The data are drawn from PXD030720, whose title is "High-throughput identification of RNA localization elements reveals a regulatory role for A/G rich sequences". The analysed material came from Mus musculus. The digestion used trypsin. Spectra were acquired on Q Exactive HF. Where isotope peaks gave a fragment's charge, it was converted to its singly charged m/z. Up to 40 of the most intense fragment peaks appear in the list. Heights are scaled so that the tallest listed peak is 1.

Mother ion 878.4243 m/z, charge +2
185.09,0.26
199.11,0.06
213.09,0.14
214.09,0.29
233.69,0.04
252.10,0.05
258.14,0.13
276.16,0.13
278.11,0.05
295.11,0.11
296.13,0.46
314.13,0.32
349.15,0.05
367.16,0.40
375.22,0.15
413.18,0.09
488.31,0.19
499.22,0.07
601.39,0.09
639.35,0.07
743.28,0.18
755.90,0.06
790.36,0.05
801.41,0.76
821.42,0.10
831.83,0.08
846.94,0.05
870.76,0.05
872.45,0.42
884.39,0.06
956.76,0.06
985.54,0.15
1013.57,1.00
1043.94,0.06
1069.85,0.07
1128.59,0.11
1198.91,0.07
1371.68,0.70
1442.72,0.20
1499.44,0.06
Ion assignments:
276.16  y2 +EK
375.22  y3 +V
488.31  y4 +L
601.39  y5 +I
1013.57  y8 +PEW
1128.59  y9 +D
1371.68  y11 +NE
1442.72  y12 +A
213.09  b2 +DP
314.13  b3 +T
499.22  b5 +AN
743.28  b7 +ED
258.14  y2-H2O
296.13  b3-H2O
367.16  b4-H2O
185.09  a2
199.11  int. PT
413.18  int. PEW
639.35  int. PEWIL
Top hit: DPTANEDPEWILVEK 99%
Mods: none
Error: -1.3 ppm
Backbone bonds with an ion: 10 of 14
Protein: Reticulocalbin-2 (Rcn2, Q8BP92)
Protein positions: 221-235
Species: Mus musculus
Neutral mass: 1754.834 Da